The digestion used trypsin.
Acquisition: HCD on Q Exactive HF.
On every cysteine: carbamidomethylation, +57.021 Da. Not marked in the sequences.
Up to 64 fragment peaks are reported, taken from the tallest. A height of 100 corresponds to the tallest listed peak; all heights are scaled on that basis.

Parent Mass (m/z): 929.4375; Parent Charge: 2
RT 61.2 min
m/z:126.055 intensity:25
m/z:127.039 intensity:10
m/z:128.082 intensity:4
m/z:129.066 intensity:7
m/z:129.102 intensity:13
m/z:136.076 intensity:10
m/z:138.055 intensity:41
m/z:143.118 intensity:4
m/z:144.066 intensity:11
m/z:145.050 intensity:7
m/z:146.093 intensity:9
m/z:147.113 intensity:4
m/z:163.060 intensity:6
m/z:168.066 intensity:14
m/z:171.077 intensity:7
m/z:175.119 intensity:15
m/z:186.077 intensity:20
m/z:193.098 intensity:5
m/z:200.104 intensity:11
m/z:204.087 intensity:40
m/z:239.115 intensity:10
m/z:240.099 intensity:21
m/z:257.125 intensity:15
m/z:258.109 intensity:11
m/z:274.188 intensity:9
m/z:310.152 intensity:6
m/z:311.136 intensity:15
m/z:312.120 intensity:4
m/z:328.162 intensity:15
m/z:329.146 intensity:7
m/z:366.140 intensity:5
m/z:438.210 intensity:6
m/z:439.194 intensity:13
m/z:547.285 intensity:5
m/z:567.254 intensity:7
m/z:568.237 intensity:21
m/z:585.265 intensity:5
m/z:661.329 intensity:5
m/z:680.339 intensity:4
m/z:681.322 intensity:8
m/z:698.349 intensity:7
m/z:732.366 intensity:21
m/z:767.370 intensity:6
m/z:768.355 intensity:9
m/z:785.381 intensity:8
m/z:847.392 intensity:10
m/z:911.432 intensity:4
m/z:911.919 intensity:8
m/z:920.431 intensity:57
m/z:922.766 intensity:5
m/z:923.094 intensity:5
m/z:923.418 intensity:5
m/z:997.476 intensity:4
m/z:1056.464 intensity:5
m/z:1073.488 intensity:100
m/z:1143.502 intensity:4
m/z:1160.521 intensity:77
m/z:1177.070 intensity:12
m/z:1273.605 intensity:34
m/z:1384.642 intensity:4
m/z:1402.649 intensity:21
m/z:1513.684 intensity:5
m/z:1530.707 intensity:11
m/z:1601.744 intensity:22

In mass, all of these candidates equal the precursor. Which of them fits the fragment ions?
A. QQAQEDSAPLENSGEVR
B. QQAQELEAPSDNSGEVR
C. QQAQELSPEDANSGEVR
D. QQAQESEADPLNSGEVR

The answer is C.

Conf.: almost certain, 99%
Annotated peaks: y1 (175.12) | int. QA (200.10) | b2-H2O (239.12) | b2-NH3 (240.10) | b2 (257.13) | int. QE (258.11) | y2 (274.19) | b3-H2O (310.15) | b3-NH3 (311.14) | b3 (328.16) | int. AQE (329.15) | b4-H2O (438.21) | b4-NH3 (439.19) | y5 (547.29) | b5-H2O (567.25) | b5-NH3 (568.24) | b5 (585.27) | y6 (661.33) | b6-H2O (680.34) | b6-NH3 (681.32) | b6 (698.35) | y7 (732.37) | b7-H2O (767.37) | b7-NH3 (768.36) | b7 (785.38) | y8 (847.39) | parent-H2O²⁺ (920.43) | y10-NH3 (1056.46) | y10 (1073.49) | y11-NH3 (1143.50) | y11 (1160.52) | y12 (1273.61) | y13-H2O (1384.64) | y13 (1402.65) | y14-NH3 (1513.68) | y14 (1530.71) | y15 (1601.74)